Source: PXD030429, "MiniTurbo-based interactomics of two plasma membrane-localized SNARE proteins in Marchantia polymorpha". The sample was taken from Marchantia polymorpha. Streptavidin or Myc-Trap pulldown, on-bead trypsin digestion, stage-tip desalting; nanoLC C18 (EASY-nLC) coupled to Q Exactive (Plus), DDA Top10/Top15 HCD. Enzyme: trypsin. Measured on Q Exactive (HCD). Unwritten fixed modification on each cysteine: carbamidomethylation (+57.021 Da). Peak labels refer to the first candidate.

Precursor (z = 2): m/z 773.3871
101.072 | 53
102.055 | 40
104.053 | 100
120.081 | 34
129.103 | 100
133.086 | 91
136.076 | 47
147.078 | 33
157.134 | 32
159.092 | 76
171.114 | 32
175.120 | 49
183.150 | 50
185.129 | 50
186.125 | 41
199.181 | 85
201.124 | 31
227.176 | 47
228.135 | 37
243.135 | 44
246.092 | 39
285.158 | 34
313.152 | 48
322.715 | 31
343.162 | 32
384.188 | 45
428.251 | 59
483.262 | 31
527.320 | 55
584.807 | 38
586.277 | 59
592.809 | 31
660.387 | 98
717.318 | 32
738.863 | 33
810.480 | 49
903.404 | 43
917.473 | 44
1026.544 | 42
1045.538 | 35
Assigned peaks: y1 +Q at 147.078; y5 at 660.387; b2 +LG at 171.114; b3 +N at 285.158; y2-NH3 at 243.135; imm. Q at 101.072; imm. E at 102.055; imm. F at 120.081
Peptide call: LGNSEQQEPFRLQ, 99%
PTMs: none | Formula: C66H104N20O23 | Precursor mass error: +0.9 ppm | Cleavages seen: 4 of 12 | Observed mass: 1544.760 Da | Termini: one end was not made by the enzyme | Order taken from the database: L1-G2, S4-E8, P9-L12